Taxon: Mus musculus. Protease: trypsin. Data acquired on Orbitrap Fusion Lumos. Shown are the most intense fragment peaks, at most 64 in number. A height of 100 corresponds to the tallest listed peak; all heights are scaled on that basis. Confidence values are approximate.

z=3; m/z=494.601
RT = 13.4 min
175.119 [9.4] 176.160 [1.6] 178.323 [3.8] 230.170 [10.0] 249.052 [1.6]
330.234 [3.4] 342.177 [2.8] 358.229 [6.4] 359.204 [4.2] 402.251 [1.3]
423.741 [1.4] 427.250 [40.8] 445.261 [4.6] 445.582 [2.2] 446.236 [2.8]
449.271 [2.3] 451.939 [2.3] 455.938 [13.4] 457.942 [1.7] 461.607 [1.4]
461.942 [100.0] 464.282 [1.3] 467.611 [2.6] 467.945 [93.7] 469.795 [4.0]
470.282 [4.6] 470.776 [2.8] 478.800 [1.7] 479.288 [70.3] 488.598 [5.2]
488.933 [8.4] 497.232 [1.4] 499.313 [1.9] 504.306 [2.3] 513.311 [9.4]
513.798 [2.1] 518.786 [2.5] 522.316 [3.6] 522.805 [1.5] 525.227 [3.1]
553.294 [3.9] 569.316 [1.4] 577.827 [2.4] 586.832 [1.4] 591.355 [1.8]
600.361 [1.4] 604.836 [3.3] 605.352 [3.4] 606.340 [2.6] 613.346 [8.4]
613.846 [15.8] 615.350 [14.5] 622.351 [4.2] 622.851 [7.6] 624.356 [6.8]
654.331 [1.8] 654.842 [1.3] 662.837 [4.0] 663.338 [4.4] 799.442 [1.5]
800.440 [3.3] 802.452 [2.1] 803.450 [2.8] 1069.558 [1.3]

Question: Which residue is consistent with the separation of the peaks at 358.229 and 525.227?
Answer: Observed difference: 166.998. Matching residue: serine (S) with phosphorylation. Residue mass: 166.998.

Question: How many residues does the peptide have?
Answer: 9 residues in total.

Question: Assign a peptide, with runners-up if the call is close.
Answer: [TMT6plex]-QS[Phospho]PGK[TMT6plex]SPSR
Reliability: high, 99%
Other candidates: none close

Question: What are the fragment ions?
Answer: 175.119 is y1 | 230.170 is cleaved tag | 330.234 is a1 | 342.177 is y3-NH3 | 358.229 is b1 | 359.204 is y3 | 402.251 is y5(2+) | 427.250 is b2-H3PO4 | 446.236 is y4 | 461.942 is precursor-H3PO4(3+) | 469.795 is b5-H3PO4(2+) | 470.282 is y7-H2O(2+) | 470.776 is y7-NH3(2+) | 479.288 is y7(2+) | 488.598 is precursor-H2O(3+) | 488.933 is precursor-H2O(3+) M+1 | 497.232 is a2 | 513.311 is b6-H3PO4(2+) | 513.798 is y8-H3PO4(2+) | 518.786 is b5(2+) | 525.227 is b2 | 553.294 is b6-H2O(2+) | 605.352 is b8-H3PO4(2+)

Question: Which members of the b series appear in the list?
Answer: b1, b2 and b5.

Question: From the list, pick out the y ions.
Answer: y1, y3, y4, y5 and y7.

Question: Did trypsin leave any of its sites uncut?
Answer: The chain stayed uncut after K5, which makes 1.

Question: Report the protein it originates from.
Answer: Isoform 3 of Obscurin (Obscn, A2AAJ9-3), residues 369 to 377 (other genes whose proteins hold it: 2).